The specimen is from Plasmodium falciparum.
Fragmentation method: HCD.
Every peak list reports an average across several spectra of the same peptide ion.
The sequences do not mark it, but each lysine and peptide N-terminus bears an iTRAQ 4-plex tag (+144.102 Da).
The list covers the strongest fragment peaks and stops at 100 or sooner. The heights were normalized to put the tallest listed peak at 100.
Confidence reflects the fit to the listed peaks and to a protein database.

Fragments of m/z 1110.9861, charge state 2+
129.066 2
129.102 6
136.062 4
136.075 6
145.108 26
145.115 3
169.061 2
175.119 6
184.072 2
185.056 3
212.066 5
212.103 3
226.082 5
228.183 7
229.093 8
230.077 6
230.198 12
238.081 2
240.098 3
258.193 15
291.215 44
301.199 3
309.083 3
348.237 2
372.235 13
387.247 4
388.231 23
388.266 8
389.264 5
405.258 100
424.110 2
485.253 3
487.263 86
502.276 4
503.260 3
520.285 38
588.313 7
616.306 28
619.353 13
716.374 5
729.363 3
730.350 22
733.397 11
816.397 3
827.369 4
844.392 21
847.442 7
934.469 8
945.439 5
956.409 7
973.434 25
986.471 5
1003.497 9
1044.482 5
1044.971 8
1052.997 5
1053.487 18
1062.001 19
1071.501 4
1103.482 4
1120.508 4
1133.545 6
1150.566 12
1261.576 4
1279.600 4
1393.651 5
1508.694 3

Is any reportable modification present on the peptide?
Yes, the peptide has phosphorylation on S9.

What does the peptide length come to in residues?
16 residues long.

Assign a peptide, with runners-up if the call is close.
1. LNDENNEFS[+79.9663]SNNVDNK (0.90)
2. LNDENNEFSS[+79.9663]NNVDNK (0.05)
Localization is not certain.

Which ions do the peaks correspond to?
291.215: y1, 405.258: y2, 520.285: y3, 619.353: y4, 733.397: y5, 847.442: y6, 934.469: y7, 258.193: b1, 372.235: b2, 487.263: b3, 616.306: b4, 730.350: b5, 844.392: b6, 973.434: b7, 1120.508: b8, 387.247: y2-H2O, 388.231: y2-NH3, 502.276: y3-H2O, 503.260: y3-NH3, 716.374: y5-NH3, 1003.497: y8-H3PO4, 1150.566: y9-H3PO4, 1279.600: y10-H3PO4, 1393.651: y11-H3PO4, 827.369: b6-NH3, 956.409: b7-NH3, 1103.482: b8-NH3, 230.198: a1, 588.313: a4, 816.397: a6, 945.439: a7, 1062.001: parent-H3PO4^2+, 229.093: NN internal, 230.077: ND internal, 145.108: cleaved tag

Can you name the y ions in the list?
y1, y2, y3, y4, y5, y6 and y7.

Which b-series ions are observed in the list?
b1, b2, b3, b4, b5, b6, b7 and b8.

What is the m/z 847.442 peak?
You are looking at y6 at m/z 847.442, which corresponds to the last 6 residues (NNVDNK), charge 1+.